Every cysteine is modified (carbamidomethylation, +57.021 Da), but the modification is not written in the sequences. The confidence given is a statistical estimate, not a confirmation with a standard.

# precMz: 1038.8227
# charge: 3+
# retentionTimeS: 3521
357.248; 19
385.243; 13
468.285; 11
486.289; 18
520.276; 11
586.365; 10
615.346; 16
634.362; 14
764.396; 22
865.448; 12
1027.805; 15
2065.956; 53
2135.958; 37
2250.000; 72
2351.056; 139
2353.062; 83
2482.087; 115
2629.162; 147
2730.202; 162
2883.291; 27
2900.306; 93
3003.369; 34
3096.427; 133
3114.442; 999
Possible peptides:
1. LTGLTFMTNANAQASQSEDDTCTASVRPK [90%]
PTMs: only the fixed ones
Precursor mass error: +2.2 ppm
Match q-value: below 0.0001
Residues the ladder does not order: L1-T2, G3-L4, A10-A24, S25-K29
Assigned peaks:
mz,ion
3114.442,prec
2730.202,y25
2629.162,y24
2351.056,y22
2482.087,y23
2900.306,y27
2250.000,y21
2135.958,y20
2883.291,y27-NH3
764.396,b7
357.248,a4
486.289,b5
615.346,b6-H2O
385.243,b4
865.448,b8
468.285,b5-H2O
586.365,y5

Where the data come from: The study characterises the proteome of rainbow trout coelomic fluid and looks for proteins that explain why salmonid eggs stay viable after ovulation. Coelomic fluid from three salmonid species was compared with ovarian fluid from non-salmonid fishes. Rainbow trout coelomic fluid was also fractionated by gel filtration and anion exchange, and the fractions that preserved egg viability were analysed. The digest was prepared with trypsin. The instrument was timsTOF Pro.